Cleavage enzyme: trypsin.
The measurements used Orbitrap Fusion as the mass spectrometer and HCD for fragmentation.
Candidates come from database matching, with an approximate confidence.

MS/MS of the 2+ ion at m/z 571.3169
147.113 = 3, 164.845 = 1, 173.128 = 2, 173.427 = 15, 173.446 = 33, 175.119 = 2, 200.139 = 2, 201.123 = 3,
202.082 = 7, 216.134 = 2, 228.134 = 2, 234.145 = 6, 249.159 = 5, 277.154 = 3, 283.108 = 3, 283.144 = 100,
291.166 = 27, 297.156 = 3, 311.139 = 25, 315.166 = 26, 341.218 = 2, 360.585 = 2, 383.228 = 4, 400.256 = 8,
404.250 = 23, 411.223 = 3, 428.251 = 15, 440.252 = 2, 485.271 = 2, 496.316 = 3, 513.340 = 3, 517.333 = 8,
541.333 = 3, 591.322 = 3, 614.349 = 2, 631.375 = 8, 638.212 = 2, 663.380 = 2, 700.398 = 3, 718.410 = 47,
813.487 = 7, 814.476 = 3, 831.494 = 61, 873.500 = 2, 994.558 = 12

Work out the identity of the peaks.
m/z 147.113: y1
m/z 173.128: int LS-CO
m/z 200.139: int NL-CO
m/z 201.123: int LS
m/z 202.082: int SN
m/z 216.134: y2-H2O
m/z 228.134: int NL
m/z 234.145: y2
m/z 249.159: int YL-CO
m/z 277.154: int YL
m/z 283.144: a2
m/z 291.166: y3
m/z 297.156: int LSN-H2O
m/z 311.139: b2
m/z 315.166: int LSN
m/z 341.218: int NLL
m/z 404.250: y4
m/z 428.251: int LSNL
m/z 517.333: y5
m/z 614.349: y6-NH3
m/z 631.375: y6
m/z 700.398: y7-H2O
m/z 718.410: y7
m/z 813.487: y8-H2O
m/z 831.494: y8
m/z 994.558: y9

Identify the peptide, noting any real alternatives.
FYLSNLLGSK
Assignment confidence: firm